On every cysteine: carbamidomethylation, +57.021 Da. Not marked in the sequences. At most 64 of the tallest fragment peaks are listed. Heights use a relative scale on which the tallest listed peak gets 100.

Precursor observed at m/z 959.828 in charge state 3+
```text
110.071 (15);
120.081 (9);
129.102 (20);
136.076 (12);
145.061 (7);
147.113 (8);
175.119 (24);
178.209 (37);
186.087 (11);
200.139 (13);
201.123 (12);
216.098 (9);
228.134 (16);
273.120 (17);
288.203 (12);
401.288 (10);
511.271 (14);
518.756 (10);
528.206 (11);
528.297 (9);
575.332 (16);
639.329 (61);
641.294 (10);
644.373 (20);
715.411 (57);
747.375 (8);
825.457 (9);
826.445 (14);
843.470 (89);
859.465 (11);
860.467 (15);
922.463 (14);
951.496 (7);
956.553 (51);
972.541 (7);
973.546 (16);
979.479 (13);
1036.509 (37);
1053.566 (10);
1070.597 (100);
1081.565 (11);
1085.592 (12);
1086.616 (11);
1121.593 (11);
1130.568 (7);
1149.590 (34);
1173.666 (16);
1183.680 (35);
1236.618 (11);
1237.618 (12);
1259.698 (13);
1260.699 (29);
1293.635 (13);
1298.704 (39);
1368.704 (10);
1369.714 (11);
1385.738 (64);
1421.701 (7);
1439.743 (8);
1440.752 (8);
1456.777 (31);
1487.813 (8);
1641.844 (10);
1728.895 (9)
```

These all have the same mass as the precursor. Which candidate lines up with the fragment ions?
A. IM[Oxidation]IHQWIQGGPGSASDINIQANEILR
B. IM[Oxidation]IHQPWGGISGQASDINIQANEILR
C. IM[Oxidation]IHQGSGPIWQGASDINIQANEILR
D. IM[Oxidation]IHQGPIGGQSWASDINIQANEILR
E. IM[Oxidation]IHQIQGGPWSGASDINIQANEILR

B, namely IM[Oxidation]IHQPWGGISGQASDINIQANEILR.

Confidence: very strong
Fragment assignments:
1070.60  y9
843.47  y7
1385.74  y12
639.33  b5
715.41  y6
956.55  y8
1298.70  y11
1036.51  b9
1183.68  y10
1149.59  b10
1456.78  y13
175.12  y1
644.37  y5
273.12  internal SGQ
575.33  b5-CH4SO
228.13  internal IN
110.07  imm(H)
826.45  y7-NH3
511.27  b4
922.46  b7
979.48  b8
1293.64  b12
200.14  internal IN-CO
288.20  y2
1085.59  b10-CH4SO
201.12  internal IS
1237.62  b11 M+1
1236.62  b11
186.09  internal GQ
1121.59  a10
1369.71  y12-NH3 M+1
1053.57  y9-NH3
401.29  y3
1368.70  y12-NH3
1641.84  y15
518.76  b9++
1728.90  y16
825.46  y7-H2O
1440.75  y13-NH3 M+1
1439.74  y13-NH3
1421.70  b13
145.06  internal SG
951.50  a8